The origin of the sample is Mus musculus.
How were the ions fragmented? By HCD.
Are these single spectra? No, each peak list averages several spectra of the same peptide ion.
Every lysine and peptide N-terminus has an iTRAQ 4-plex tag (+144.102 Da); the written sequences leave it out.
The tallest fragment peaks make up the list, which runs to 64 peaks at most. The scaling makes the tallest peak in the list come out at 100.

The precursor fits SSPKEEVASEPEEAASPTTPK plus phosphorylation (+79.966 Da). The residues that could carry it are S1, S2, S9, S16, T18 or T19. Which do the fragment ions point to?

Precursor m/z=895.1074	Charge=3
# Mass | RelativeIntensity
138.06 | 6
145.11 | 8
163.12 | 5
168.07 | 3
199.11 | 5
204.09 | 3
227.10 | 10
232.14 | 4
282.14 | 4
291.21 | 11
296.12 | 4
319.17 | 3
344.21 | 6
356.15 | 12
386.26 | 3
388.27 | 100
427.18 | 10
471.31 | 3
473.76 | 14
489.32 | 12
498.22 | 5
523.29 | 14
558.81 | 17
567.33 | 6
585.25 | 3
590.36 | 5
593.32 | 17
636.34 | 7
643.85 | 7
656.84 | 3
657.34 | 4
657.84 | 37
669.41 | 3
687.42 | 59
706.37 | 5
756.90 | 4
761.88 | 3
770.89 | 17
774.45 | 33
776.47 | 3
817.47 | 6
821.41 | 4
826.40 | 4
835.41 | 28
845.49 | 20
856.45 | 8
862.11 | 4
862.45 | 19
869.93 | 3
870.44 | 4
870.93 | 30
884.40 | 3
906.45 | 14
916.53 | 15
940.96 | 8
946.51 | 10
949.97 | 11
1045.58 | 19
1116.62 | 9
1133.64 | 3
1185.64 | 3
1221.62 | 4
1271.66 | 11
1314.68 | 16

The evidence from b(6)^2 at 473.76, b(8)^2 at 558.81 and b(6) at 946.51 fits S9 and not S2. Looking at y(6) at 774.45, y(7) at 845.49 and y(8) at 916.53, the match is with S9, not with S16. Checked against b(6)^2 at 473.76, b(8)^2 at 558.81 and b(6) at 946.51: S9 fits, no fit for S1. site: S9 | peptide: SSPKEEVAS[Phospho]EPEEAASPTTPK.

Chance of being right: 99%
Peak identities: intact tag (145.11), internal PT (199.11), internal EP (227.10), b(1) (232.14), y(1) (291.21), b(2) (319.17), y(5)^2 (344.21), internal EPE (356.15), y(2) (388.27), internal PEEA (427.18), y(3)-H2O (471.31), b(6)^2 (473.76), y(3) (489.32), internal PEEAA (498.22), b(7)^2 (523.29), b(8)^2 (558.81), internal PEEAAS (585.25), y(4) (590.36), b(9)-H3PO4^2 (593.32), y(11)^2 (636.34), b(10)-H3PO4^2 (657.84), y(5)-H2O (669.41), y(5) (687.42), b(11)-H3PO4^2 (706.37), b(12)-H3PO4^2 (770.89), y(6) (774.45), b(5) (817.47), b(13)-H3PO4^2 (835.41), y(7) (845.49), precursor-H3PO4^3 (862.45), b(14)-H3PO4^2 (870.93), b(13)^2 (884.40), b(15)-H3PO4^2 (906.45), y(8) (916.53), b(6) (946.51), b(16)-H3PO4^2 (949.97), b(7) (1045.58), b(8) (1116.62), b(9)-H3PO4 (1185.64), y(11) (1271.66), b(10)-H3PO4 (1314.68)